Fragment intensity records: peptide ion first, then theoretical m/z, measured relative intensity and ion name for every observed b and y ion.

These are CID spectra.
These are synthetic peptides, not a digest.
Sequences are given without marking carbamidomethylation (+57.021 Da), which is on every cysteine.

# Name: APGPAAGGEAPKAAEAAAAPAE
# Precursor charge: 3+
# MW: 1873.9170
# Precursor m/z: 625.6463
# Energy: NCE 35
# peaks
(219.098, 0.008)(y2) (226.119, 0.001)(b3)
(316.150, 0.232)(y3) (323.171, 0.002)(b4)
(387.187, 0.028)(y4) (394.208, 0.004)(b5)
(458.225, 0.008)(y5) (465.246, 0.004)(b6)
(500.259, 0.001)(y11 2+) (502.762, 0.001)(b12 2+)
(522.267, 0.003)(b7) (529.262, 0.002)(y6)
(538.280, 0.003)(b13 2+) (573.799, 0.004)(b14 2+)
(579.289, 0.003)(b8) (584.304, 0.004)(y13 2+)
(600.299, 0.006)(y7) (638.320, 0.003)(b15 2+)
(673.839, 0.006)(b16 2+) (677.336, 0.001)(y15 2+)
(705.847, 0.001)(y16 2+) (708.331, 0.028)(b9)
(709.357, 0.043)(b17 2+) (729.341, 0.003)(y8)
(741.365, 0.002)(y17 2+) (744.876, 0.140)(b18 2+)
(776.884, 0.001)(y18 2+) (779.368, 0.050)(b10)
(780.394, 1.000)(b19 2+) (800.378, 0.004)(y9)
(825.410, 0.002)(y19 2+) (828.921, 0.007)(b20 2+)
(864.439, 0.100)(b21 2+) (871.416, 0.001)(y10)
(876.421, 0.001)(b11) (902.447, 0.001)(y21 2+)
(1004.516, 0.002)(b12) (1075.553, 0.003)(b13)
(1096.563, 0.002)(y12) (1146.590, 0.001)(b14)
(1167.600, 0.002)(y13) (1275.633, 0.002)(b15)
(1346.670, 0.001)(b16)

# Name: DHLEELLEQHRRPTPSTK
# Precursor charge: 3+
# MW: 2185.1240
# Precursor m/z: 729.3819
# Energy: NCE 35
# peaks
(248.114, 0.004)(b4 2+) (248.160, 0.004)(y2)
(253.093, 0.183)(b2) (267.150, 0.001)(y5 2+)
(335.193, 0.011)(y3) (366.177, 0.113)(b3)
(369.177, 0.003)(b6 2+) (393.727, 0.005)(y7 2+)
(432.245, 0.023)(y4) (471.778, 0.009)(y8 2+)
(490.240, 0.006)(b8 2+) (495.220, 0.046)(b4)
(533.293, 0.004)(y5) (540.307, 0.024)(y9 2+)
(554.269, 0.008)(b9 2+) (604.336, 0.107)(y10 2+)
(624.262, 0.037)(b5) (630.346, 0.029)(y6)
(668.858, 0.054)(y11 2+) (700.849, 0.017)(b11 2+)
(737.346, 0.012)(b6) (781.942, 0.141)(y13 2+)
(786.447, 0.011)(y7) (827.426, 0.004)(b13 2+)
(846.463, 0.296)(y14 2+) (850.430, 0.025)(b7)
(877.950, 0.013)(b14 2+) (910.984, 0.794)(y15 2+)
(926.477, 0.006)(b15 2+) (942.548, 0.007)(y8)
(967.526, 1.000)(y16 2+) (969.993, 0.029)(b16 2+)
(979.473, 0.022)(b8) (1020.516, 0.083)(b17 2+)
(1036.056, 0.003)(y17 2+) (1107.532, 0.005)(b9)
(1244.591, 0.004)(b10) (1400.692, 0.001)(b11)

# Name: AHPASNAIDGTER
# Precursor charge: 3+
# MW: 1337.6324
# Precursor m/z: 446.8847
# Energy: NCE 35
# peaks
(175.119, 0.006)(y1) (203.108, 0.001)(y3 2+)
(209.103, 0.025)(b2) (231.619, 0.001)(y4 2+)
(289.132, 0.036)(y5 2+) (289.638, 0.036)(b6 2+)
(304.162, 0.014)(y2) (325.156, 0.210)(b7 2+)
(345.674, 0.141)(y6 2+) (377.193, 0.003)(b4)
(381.698, 1.000)(b8 2+) (405.209, 0.024)(y3)
(438.215, 0.009)(y8 2+) (439.212, 0.290)(b9 2+)
(462.231, 0.184)(y4) (464.225, 0.006)(b5)
(467.723, 0.029)(b10 2+) (481.731, 0.001)(y9 2+)
(518.246, 0.020)(b11 2+) (565.775, 0.022)(y11 2+)
(577.258, 0.876)(y5) (578.268, 0.267)(b6)
(582.768, 0.008)(b12 2+) (634.305, 0.002)(y12 2+)
(649.305, 0.463)(b7) (690.342, 0.076)(y6)
(761.379, 0.003)(y7) (762.389, 0.031)(b8)
(877.416, 0.001)(b9)

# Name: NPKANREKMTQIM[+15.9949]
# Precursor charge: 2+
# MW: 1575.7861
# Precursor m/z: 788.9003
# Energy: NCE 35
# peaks
(279.137, 0.072)(y2) (340.198, 0.025)(b3)
(341.193, 0.003)(b6 2+) (407.196, 0.012)(y3)
(411.235, 0.025)(b4) (469.762, 0.002)(b8 2+)
(508.244, 0.091)(y4) (525.278, 0.057)(b5)
(585.806, 0.037)(b10 2+) (619.305, 0.018)(y10 2+)
(639.284, 0.057)(y5) (649.835, 0.207)(b11 2+)
(681.379, 0.047)(b6) (683.352, 0.297)(y11 2+)
(706.377, 1.000)(b12 2+) (731.879, 0.104)(y12 2+)
(767.379, 0.115)(y6) (810.422, 0.098)(b7)
(896.422, 0.018)(y7) (938.517, 0.135)(b8)
(1052.523, 0.039)(y8) (1069.557, 0.181)(b9)
(1166.566, 0.063)(y9) (1170.605, 0.072)(b10)
(1237.603, 0.108)(y10) (1298.663, 0.065)(b11)
(1365.698, 0.017)(y11) (1411.747, 0.005)(b12)

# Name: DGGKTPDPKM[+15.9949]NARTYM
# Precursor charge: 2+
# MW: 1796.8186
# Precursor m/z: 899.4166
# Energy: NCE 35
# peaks
(313.122, 0.002)(y2) (358.172, 0.065)(b4)
(414.169, 0.003)(y3) (459.220, 0.156)(b5)
(515.744, 0.001)(y8 2+) (522.245, 0.002)(b10 2+)
(556.273, 0.073)(b6) (564.270, 0.041)(y9 2+)
(570.270, 0.025)(y4) (579.266, 0.002)(b11 2+)
(614.785, 0.003)(b12 2+) (621.784, 0.004)(y10 2+)
(641.308, 0.016)(y5) (671.299, 0.547)(b7)
(692.836, 0.025)(b13 2+) (720.834, 0.057)(y12 2+)
(743.359, 0.018)(b14 2+) (755.350, 0.023)(y6)
(768.352, 0.009)(b8) (784.882, 0.034)(y13 2+)
(813.392, 0.041)(y14 2+) (824.891, 0.122)(b15 2+)
(841.903, 0.452)(y15 2+) (902.386, 0.003)(y7)
(1030.481, 0.005)(y8) (1043.483, 0.003)(b10)
(1127.534, 1.000)(y9) (1157.526, 0.007)(b11)
(1228.563, 0.008)(b12) (1242.561, 0.010)(y10)
(1339.613, 0.194)(y11) (1384.664, 0.002)(b13)
(1440.661, 0.055)(y12)

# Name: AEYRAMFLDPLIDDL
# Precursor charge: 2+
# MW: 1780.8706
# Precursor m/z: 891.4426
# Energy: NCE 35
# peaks
(362.156, 0.040)(y3) (364.150, 0.005)(b3)
(435.202, 0.016)(b7 2+) (475.240, 0.048)(y4)
(520.251, 0.056)(b4) (549.258, 0.019)(b9 2+)
(588.324, 0.027)(y5) (591.289, 0.060)(b5)
(597.784, 0.059)(b10 2+) (654.326, 0.195)(b11 2+)
(685.377, 0.883)(y6) (709.871, 0.030)(y12 2+)
(710.868, 0.449)(b12 2+) (722.329, 0.280)(b6)
(768.382, 0.130)(b13 2+) (791.403, 0.112)(y13 2+)
(800.404, 0.529)(y7) (825.895, 0.686)(b14 2+)
(869.397, 0.242)(b7) (913.488, 0.097)(y8)
(982.482, 0.716)(b8) (1060.556, 0.209)(y9)
(1097.508, 1.000)(b9) (1191.597, 0.031)(y10)
(1194.561, 0.044)(b10) (1262.634, 0.052)(y11)
(1307.645, 0.166)(b11) (1418.735, 0.005)(y12)
(1420.729, 0.173)(b12) (1535.756, 0.018)(b13)
(1581.798, 0.005)(y13) (1650.783, 0.004)(b14)

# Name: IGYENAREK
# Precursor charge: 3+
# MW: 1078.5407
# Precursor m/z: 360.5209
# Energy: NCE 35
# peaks
(147.113, 0.003)(y1) (171.113, 0.027)(b2)
(252.150, 0.001)(y4 2+) (276.155, 0.001)(y2)
(309.172, 0.011)(y5 2+) (334.176, 0.002)(b3)
(373.693, 0.015)(y6 2+) (402.704, 0.001)(b7 2+)
(432.257, 0.002)(y3) (455.225, 0.250)(y7 2+)
(463.219, 0.002)(b4) (467.225, 0.011)(b8 2+)
(483.736, 1.000)(y8 2+) (503.294, 0.001)(y4)
(577.262, 0.001)(b5) (617.337, 0.003)(y5)
(648.299, 0.001)(b6) (746.379, 0.001)(y6)

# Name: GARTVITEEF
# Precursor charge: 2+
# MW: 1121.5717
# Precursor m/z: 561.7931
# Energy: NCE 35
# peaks
(166.086, 0.149)(y1) (243.145, 0.015)(b5 2+)
(285.167, 0.026)(b3) (295.129, 0.130)(y2)
(350.211, 0.020)(b7 2+) (386.215, 0.016)(b4)
(414.732, 0.122)(b8 2+) (424.171, 0.090)(y3)
(479.254, 1.000)(b9 2+) (485.283, 0.127)(b5)
(525.219, 0.352)(y4) (533.282, 0.147)(y9 2+)
(598.367, 0.465)(b6) (638.303, 0.089)(y5)
(699.415, 0.185)(b7) (737.372, 0.033)(y6)
(828.457, 0.355)(b8) (838.419, 0.033)(y7)
(957.500, 0.348)(b9) (994.520, 0.013)(y8)

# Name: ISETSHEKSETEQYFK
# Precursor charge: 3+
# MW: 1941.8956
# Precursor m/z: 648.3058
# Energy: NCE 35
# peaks
(201.123, 0.021)(b2) (229.126, 0.001)(y3 2+)
(293.155, 0.003)(y4 2+) (294.181, 0.015)(y2)
(328.156, 0.007)(b6 2+) (330.166, 0.007)(b3)
(392.677, 0.003)(b7 2+) (408.200, 0.007)(y6 2+)
(431.214, 0.009)(b4) (456.725, 0.018)(b8 2+)
(457.245, 0.029)(y3) (500.241, 0.027)(b9 2+)
(516.238, 0.010)(y8 2+) (518.246, 0.005)(b5)
(564.762, 0.057)(b10 2+) (580.285, 0.036)(y9 2+)
(585.303, 0.050)(y4) (615.286, 0.023)(b11 2+)
(655.305, 0.007)(b6) (679.807, 0.021)(b12 2+)
(713.336, 0.091)(y11 2+) (714.346, 0.049)(y5)
(743.836, 0.014)(b13 2+) (784.347, 0.023)(b7)
(807.376, 0.271)(y13 2+) (815.393, 0.087)(y6)
(825.368, 0.050)(b14 2+) (871.897, 0.587)(y14 2+)
(898.902, 0.063)(b15 2+) (912.442, 0.034)(b8)
(915.413, 1.000)(y15 2+) (944.436, 0.027)(y7)
(999.474, 0.004)(b9) (1031.468, 0.066)(y8)
(1128.517, 0.005)(b10) (1159.563, 0.013)(y9)
(1229.564, 0.001)(b11) (1288.606, 0.006)(y10)
(1425.664, 0.001)(y11) (1486.666, 0.001)(b13)
(1512.697, 0.001)(y12) (1613.744, 0.001)(y13)

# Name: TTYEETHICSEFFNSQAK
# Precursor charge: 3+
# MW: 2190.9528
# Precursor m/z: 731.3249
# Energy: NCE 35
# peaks
(217.124, 0.003)(y4 2+) (218.150, 0.004)(y2)
(274.145, 0.004)(y5 2+) (346.208, 0.010)(y3)
(366.166, 0.007)(b3) (421.214, 0.028)(y7 2+)
(433.241, 0.030)(y4) (485.735, 0.016)(y8 2+)
(488.225, 0.010)(b8 2+) (495.209, 0.014)(b4)
(529.251, 0.024)(y9 2+) (547.283, 0.088)(y5)
(568.240, 0.036)(b9 2+) (609.266, 0.038)(y10 2+)
(611.756, 0.016)(b10 2+) (624.251, 0.044)(b5)
(665.808, 0.025)(y11 2+) (676.277, 0.062)(b11 2+)
(694.352, 0.151)(y6) (725.299, 0.003)(b6)
(734.338, 0.001)(y12 2+) (749.811, 0.037)(b12 2+)
(784.862, 0.043)(y13 2+) (823.346, 0.041)(b13 2+)
(841.420, 0.097)(y7) (849.383, 0.075)(y14 2+)
(862.358, 0.017)(b7) (880.367, 0.023)(b14 2+)
(913.904, 0.189)(y15 2+) (923.883, 0.014)(b15 2+)
(970.463, 0.031)(y8) (975.442, 0.026)(b8)
(987.912, 0.068)(b16 2+) (995.436, 1.000)(y16 2+)
(1023.431, 0.037)(b17 2+) (1045.960, 0.025)(y17 2+)
(1057.495, 0.051)(y9) (1135.472, 0.018)(b9)
(1217.526, 0.020)(y10) (1222.505, 0.009)(b10)
(1330.610, 0.004)(y11) (1351.547, 0.015)(b11)
(1467.669, 0.001)(y12) (1498.615, 0.004)(b12)
(1568.716, 0.001)(y13) (1645.684, 0.001)(b13)
(1697.759, 0.001)(y14)